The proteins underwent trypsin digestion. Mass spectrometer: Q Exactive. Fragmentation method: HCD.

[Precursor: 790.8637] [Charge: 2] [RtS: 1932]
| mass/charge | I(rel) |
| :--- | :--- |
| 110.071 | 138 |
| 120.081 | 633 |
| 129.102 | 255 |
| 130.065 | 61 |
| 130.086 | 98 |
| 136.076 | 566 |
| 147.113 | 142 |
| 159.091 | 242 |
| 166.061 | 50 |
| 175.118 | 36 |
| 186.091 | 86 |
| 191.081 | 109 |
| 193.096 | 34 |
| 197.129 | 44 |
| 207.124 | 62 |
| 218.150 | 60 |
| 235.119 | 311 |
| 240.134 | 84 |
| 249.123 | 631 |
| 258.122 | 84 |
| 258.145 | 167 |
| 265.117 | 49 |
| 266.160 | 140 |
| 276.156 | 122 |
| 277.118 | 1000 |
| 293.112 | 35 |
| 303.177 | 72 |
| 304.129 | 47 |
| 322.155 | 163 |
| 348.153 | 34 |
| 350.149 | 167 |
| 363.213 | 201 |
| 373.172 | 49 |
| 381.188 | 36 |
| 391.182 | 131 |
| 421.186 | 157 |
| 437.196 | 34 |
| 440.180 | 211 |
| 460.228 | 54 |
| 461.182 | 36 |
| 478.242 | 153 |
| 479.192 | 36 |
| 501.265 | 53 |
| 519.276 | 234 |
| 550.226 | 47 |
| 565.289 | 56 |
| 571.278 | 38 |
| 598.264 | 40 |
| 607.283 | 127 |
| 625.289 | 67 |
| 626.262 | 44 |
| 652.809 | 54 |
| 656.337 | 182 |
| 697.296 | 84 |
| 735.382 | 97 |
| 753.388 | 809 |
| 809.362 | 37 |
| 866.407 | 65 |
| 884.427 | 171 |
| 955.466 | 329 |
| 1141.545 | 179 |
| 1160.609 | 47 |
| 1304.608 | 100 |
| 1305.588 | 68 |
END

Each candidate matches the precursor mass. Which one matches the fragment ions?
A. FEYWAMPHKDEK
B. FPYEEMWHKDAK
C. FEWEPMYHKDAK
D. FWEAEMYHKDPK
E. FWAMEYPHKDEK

Candidate A. A count of matched b and y ions gives 17 for A, 2 for B, 5 for C, 1 for D and 7 for E.

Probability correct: 99%
Fragment ions: 147.113 y1 | 276.156 y2 | 391.182 y3 | 519.276 y4 | 656.337 y5 | 753.388 y6 | 884.427 y7 | 955.466 y8 | 478.242 y8(2+) | 1141.545 y9 | 571.278 y9(2+) | 1304.608 y10 | 652.809 y10(2+) | 277.118 b2 | 440.180 b3 | 626.262 b4 | 697.296 b5 | 129.102 y1-H2O | 130.086 y1-NH3 | 258.145 y2-H2O | 373.172 y3-H2O | 501.265 y4-H2O | 735.382 y6-H2O | 249.123 a2 | 598.264 a4 | 207.124 internal PH-CO | 235.119 internal PH | 258.122 internal WA | 265.117 internal EY-CO | 266.160 internal HK | 293.112 internal EY | 322.155 internal YW-CO | 350.149 internal YW | 363.213 internal PHK | 381.188 internal HKD | 421.186 internal YWA | 437.196 internal AMPH | 461.182 internal EYW-H2O | 479.192 internal EYW | 550.226 internal EYWA | 607.283 internal PHKDE | 110.071 immonium H | 120.081 immonium F | 136.076 immonium Y | 159.091 immonium W